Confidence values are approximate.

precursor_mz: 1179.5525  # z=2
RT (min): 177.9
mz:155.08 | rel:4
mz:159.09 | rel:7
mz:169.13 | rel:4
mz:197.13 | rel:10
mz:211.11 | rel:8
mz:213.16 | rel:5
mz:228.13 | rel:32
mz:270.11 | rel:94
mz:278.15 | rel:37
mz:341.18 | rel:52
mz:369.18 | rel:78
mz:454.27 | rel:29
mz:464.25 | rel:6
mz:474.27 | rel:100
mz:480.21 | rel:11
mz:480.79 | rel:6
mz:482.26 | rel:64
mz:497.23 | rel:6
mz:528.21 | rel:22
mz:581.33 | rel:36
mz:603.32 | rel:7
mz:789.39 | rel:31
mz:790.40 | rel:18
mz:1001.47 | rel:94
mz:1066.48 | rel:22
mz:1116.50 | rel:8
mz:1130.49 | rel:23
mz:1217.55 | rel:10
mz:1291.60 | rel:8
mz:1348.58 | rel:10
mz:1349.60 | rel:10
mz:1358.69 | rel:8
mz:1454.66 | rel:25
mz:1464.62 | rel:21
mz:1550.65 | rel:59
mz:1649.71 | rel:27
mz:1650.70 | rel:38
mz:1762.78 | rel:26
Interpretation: VQPGDVLVSDMTDPDWEPVMK
ID confidence: high
Formula: C103H160N24O35S2
Precursor mass error: -0.6 ppm
Backbone bonds with an ion: 14 of 20
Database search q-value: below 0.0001
From protein: Phosphoenolpyruvate synthase (ppsA, Q02KR1)
Protein positions: 383-403
Residues the ladder does not order: V1-Q2, P3-D5, S9-D10, P18-V19, M20-K21
Fragment assignments:
m/z 155.08: PG internal
m/z 159.09: immonium W
m/z 169.13: PV-CO internal
m/z 197.13: PV internal
m/z 211.11: b2-NH3
m/z 213.16: VL internal
m/z 228.13: b2
m/z 270.11: PGD internal
m/z 278.15: y2
m/z 369.18: PGDV internal
m/z 474.27: y4
m/z 480.21: b5-NH3
m/z 482.26: PGDVL internal
m/z 497.23: b5
m/z 528.21: PDWE internal
m/z 581.33: PGDVLV internal
m/z 603.32: y5
m/z 789.39: y6
m/z 1001.47: y8
m/z 1116.50: y9
m/z 1217.55: y10
m/z 1348.58: y11
m/z 1349.60: y11 isotope
m/z 1454.66: b14
m/z 1550.65: y13
m/z 1649.71: y14
m/z 1650.70: y14 isotope
m/z 1762.78: y15

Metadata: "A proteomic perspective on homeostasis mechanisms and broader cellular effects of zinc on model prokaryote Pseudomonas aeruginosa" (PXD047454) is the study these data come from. Sample from Pseudomonas aeruginosa PAO1. Sample conditions: material: cells; medium: M9 minimal medium; time: 16 h (mid-log phase). The digest was prepared with trypsin. The mass spectrometer used for acquisition was Q Exactive.